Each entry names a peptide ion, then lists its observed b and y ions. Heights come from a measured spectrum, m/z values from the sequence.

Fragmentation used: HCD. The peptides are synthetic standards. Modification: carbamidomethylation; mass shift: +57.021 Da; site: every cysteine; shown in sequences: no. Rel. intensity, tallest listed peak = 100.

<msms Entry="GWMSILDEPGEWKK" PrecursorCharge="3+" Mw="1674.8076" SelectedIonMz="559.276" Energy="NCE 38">
<mzs>1301.674 1214.642 1101.557 988.473 873.446 744.404 647.351 590.330 551.282 462.181 461.287 375.149 372.706 275.208 244.108 147.113</mzs>
<intensities>2 2 30 36 17 83 11 5 6 2 23 3 12 13 100 13</intensities>
<label>"y(11)+" "y(10)+" "y(9)+" "y(8)+" "y(7)+" "y(6)+" "y(5)+" "y(4)+" "y(9)++" "b(4)+" "y(3)+" "b(3)+" "y(6)++" "y(2)+" "b(2)+" "y(1)+"</label>
</msms>

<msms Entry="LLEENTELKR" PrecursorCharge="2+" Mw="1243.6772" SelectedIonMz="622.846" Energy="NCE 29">
<mzs>1018.516 889.474 760.431 646.388 566.304 545.341 509.762 445.241 416.298 356.218 227.175 175.119</mzs>
<intensities>100 47 43 6 61 5 56 15 5 17 47 18</intensities>
<label>"y(8)+" "y(7)+" "y(6)+" "y(5)+" "y(9)++" "y(4)+" "y(8)++" "y(7)++" "y(3)+" "b(3)+" "b(2)+" "y(1)+"</label>
</msms>

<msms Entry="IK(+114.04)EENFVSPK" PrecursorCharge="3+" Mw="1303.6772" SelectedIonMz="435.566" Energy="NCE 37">
<mzs>875.426 728.357 614.314 577.334 485.272 430.266 356.229 331.198 244.166 215.637 147.113</mzs>
<intensities>3 8 7 9 6 26 9 90 100 2 37</intensities>
<label>"b(6)+" "b(5)+" "b(4)+" "y(5)+" "b(3)+" "y(4)+" "b(2)+" "y(3)+" "y(2)+" "y(4)++" "y(1)+"</label>
</msms>

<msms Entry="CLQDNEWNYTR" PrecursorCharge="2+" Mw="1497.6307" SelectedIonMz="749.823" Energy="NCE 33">
<mzs>1338.607 1225.523 1097.465 982.438 868.395 760.293 739.352 631.250 613.265 553.273 517.208 439.230 402.181 276.167 274.122 175.119</mzs>
<intensities>6 100 96 66 31 4 79 2 2 57 11 37 29 37 69 33</intensities>
<label>"y(10)+" "y(9)+" "y(8)+" "y(7)+" "y(6)+" "b(6)+" "y(5)+" "b(5)+" "y(9)++" "y(4)+" "b(4)+" "y(3)+" "b(3)+" "y(2)+" "b(2)+" "y(1)+"</label>
</msms>

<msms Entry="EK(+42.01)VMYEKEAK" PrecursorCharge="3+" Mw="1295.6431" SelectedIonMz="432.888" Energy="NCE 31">
<mzs>997.502 898.434 767.393 604.330 584.308 530.264 499.255 475.287 449.721 399.224 384.200 347.193 300.155 238.147 218.150 147.113</mzs>
<intensities>2 35 100 46 3 1 24 32 55 12 36 18 11 4 36 17</intensities>
<label>"y(8)+" "y(7)+" "y(6)+" "y(5)+" "y(9)++" "b(4)+" "y(8)++" "y(4)+" "y(7)++" "b(3)+" "y(6)++" "y(3)+" "b(2)+" "y(4)++" "y(2)+" "y(1)+"</label>
</msms>

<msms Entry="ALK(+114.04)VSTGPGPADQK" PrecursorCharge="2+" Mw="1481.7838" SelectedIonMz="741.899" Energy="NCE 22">
<mzs>1336.686 1298.670 1208.627 1093.600 1056.532 957.464 870.432 771.436 769.384 714.414 712.362 706.381 649.839 613.367 558.288 526.335 427.266 390.198 275.171 147.113</mzs>
<intensities>7 4 43 9 82 100 21 15 41 19 35 6 73 12 6 55 71 9 30 7</intensities>
<label>"b(13)+" "y(12)+" "b(12)+" "b(11)+" "y(11)+" "y(10)+" "y(9)+" "b(7)+" "y(8)+" "b(6)+" "y(7)+" "y(13)++" "y(12)++" "b(5)+" "y(5)+" "b(4)+" "b(3)+" "y(3)+" "y(2)+" "y(1)+"</label>
</msms>

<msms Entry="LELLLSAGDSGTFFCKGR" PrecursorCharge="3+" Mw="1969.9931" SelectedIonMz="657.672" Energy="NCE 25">
<mzs>1389.622 1302.590 1231.552 1059.504 972.472 929.462 864.941 814.403 808.398 751.856 695.314 667.334 651.798 616.280 587.769 582.386 530.256 520.266 469.302 356.218 243.134 232.140</mzs>
<intensities>2 1 3 3 3 11 71 2 54 100 93 2 27 21 2 4 6 2 14 29 39 1</intensities>
<label>"y(13)+" "y(12)+" "y(11)+" "y(9)+" "y(8)+" "y(17)++" "y(16)++" "y(6)+" "y(15)++" "y(14)++" "y(13)++" "y(5)+" "y(12)++" "y(11)++" "y(10)++" "b(5)+" "y(9)++" "y(4)+" "b(4)+" "b(3)+" "b(2)+" "y(2)+"</label>
</msms>

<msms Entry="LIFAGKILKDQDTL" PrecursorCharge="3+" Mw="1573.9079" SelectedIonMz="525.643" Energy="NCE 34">
<mzs>1201.679 1130.642 1073.620 945.525 832.441 743.481 731.419 722.414 719.357 674.877 671.890 630.397 601.343 565.824 537.314 502.302 476.235 374.244 348.177 233.150 227.175 132.102</mzs>
<intensities>4 14 3 25 42 8 14 6 32 62 4 38 28 15 4 4 4 10 5 25 100 78</intensities>
<label>"y(11)+" "y(10)+" "y(9)+" "y(8)+" "y(7)+" "b(7)+" "y(13)++" "b(13)++" "y(6)+" "y(12)++" "b(12)++" "b(6)+" "y(11)++" "y(10)++" "y(9)++" "b(5)+" "y(4)+" "b(3)+" "y(3)+" "y(2)+" "b(2)+" "y(1)+"</label>
</msms>

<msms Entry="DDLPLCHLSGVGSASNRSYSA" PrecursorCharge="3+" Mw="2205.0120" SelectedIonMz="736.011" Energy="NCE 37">
<mzs>1355.655 1242.571 1207.578 1155.539 1108.509 1098.517 1051.488 999.449 942.428 931.944 855.396 851.372 784.358 746.861 697.326 583.283 441.198 344.145 231.061 177.087</mzs>
<intensities>16 43 8 30 6 11 6 100 34 19 40 14 91 8 25 9 12 19 87 48</intensities>
<label>"y(14)+" "y(13)+" "b(11)+" "y(12)+" "b(10)+" "y(11)+" "b(9)+" "y(10)+" "y(9)+" "y(18)++" "y(8)+" "b(7)+" "y(7)+" "y(15)++" "y(6)+" "y(5)+" "b(4)+" "b(3)+" "b(2)+" "y(2)+"</label>
</msms>